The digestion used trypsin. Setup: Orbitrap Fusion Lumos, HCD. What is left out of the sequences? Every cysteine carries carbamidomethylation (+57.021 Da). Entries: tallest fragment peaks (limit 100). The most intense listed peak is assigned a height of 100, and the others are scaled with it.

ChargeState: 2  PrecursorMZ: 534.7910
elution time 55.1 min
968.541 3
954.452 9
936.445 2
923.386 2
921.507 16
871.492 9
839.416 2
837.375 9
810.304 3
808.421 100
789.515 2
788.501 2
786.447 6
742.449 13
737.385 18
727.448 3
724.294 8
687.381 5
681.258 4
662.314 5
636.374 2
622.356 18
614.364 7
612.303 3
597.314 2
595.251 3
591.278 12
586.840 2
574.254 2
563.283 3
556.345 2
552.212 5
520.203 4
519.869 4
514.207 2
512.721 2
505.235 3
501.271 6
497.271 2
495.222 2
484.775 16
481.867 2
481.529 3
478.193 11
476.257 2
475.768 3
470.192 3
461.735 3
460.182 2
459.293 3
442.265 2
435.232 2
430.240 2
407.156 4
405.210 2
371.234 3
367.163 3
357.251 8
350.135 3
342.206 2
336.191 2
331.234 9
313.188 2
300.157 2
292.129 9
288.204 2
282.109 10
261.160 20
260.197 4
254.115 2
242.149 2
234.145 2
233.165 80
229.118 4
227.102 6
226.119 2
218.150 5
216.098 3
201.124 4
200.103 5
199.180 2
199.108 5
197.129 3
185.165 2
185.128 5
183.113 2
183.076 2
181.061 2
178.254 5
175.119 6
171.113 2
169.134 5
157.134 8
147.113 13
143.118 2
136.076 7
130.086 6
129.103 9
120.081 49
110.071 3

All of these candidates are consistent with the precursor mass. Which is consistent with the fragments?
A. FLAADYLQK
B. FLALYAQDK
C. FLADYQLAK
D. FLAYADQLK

The answer is FLADYQLAK, option C.

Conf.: high
Peak identities: 147.113 (y1), 218.150 (y2), 331.234 (y3), 459.293 (y4), 622.356 (y5), 737.385 (y6), 808.421 (y7), 921.507 (y8), 261.160 (b2), 129.103 (y1-H2O), 130.086 (y1-NH3), 201.124 (y2-NH3), 442.265 (y4-NH3), 233.165 (a2), 157.134 (int. LA-CO), 185.128 (int. LA), 242.149 (int. QL), 292.129 (int. YQ), 300.157 (int. LAD), 313.188 (int. QLA), 350.135 (int. ADY), 407.156 (int. DYQ), 478.193 (int. ADYQ), 120.081 (imm F), 136.076 (imm Y)